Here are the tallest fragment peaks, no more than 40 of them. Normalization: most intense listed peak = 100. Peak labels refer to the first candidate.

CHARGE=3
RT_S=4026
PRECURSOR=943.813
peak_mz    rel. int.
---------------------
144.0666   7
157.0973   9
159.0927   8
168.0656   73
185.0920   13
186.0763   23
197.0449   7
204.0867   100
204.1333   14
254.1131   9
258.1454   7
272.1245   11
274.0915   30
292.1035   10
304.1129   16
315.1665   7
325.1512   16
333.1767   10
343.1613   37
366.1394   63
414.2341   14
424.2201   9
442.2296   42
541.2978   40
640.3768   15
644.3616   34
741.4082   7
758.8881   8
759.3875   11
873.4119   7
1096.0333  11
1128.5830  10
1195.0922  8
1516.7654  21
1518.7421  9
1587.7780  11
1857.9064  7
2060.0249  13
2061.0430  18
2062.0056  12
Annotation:
y2 +GK	204.1333
y3 +E	333.1767
y6 +PTL	644.3616
y7 +D	759.3875
y11	1128.5830
y14 +PYQ	1516.7654
y14 2+	758.8881
b2 +PS	185.0920
b3 +S	272.1245
b4 +A	343.1613
b5 +V	442.2296
b6 +V	541.2978
b8 +VT	741.4082
y3-H2O	315.1665
b3-H2O	254.1131
b4-H2O	325.1512
b5-H2O	424.2201
a2	157.0973
a5	414.2341
int. SAV	258.1454
imm. W	159.0927
Proposed sequence: PSSAVVVTWESVAPYQGPSKDPTLEGK (99%)
Molecular formula: C127H197N31O42; Calculated mass: 2828.4232 Da; Cleavages seen: 12 of 26; Source protein: Nidogen-1 (NID1, A6QNS6); Residues the ladder does not order: P1-S2, V7-T8, W9-A13, P14-Q16, G17-K20, P22-L24, G26-K27

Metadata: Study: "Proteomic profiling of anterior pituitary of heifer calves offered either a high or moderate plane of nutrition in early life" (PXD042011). The sample comes from Bos taurus. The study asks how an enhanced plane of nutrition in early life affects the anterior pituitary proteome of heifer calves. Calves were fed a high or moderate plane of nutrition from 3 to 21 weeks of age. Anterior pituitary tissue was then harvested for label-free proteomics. The sample: material: anterior pituitary; time: 21 weeks of age. Proteins were cut into peptides with trypsin. Spectra from Q Exactive HF, fragmentation method HCD.